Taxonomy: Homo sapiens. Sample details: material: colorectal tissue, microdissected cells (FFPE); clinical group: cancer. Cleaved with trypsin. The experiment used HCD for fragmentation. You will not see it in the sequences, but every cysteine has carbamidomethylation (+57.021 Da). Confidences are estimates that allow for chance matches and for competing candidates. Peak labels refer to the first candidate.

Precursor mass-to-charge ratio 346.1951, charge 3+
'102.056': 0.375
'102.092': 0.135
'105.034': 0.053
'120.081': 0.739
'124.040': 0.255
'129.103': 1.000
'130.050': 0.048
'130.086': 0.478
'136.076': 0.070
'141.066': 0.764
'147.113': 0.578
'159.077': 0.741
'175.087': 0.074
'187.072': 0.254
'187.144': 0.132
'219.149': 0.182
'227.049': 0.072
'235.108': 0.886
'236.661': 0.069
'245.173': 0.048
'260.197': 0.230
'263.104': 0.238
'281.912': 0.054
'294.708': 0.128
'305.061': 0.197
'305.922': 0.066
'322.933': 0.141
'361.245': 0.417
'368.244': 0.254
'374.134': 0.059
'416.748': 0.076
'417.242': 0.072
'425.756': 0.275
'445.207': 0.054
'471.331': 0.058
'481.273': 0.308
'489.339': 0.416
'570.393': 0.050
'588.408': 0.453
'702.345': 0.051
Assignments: 129.103: y1-H2O | 235.108: DF-CO internal | 159.077: a2 | 120.081: imm F | 147.113: y1 | 130.086: y1-NH3 | 588.408: y5 | 361.245: y3 | 489.339: y4 | 102.056: imm E | 481.273: y8-H2O 2+ | 425.756: y7 2+ | 187.072: b2 | 368.244: y6 2+ | 263.104: DF internal | 260.197: y2 | 294.708: y5 2+ | 416.748: y7-H2O 2+ | 417.242: y7-NH3 2+ | 236.661: y4-NH3 2+ | 471.331: y4-H2O | 570.393: y5-H2O | 245.173: y4 2+
Suggested sequence: GEDFVKTLK (almost certain)
Modified residues: none; Calculated monoisotopic mass: 1035.5601 Da; Error: +3.3 ppm; Explained intensity: 77%; Bonds covered: 7 of 8; Order taken from the database: G1-E2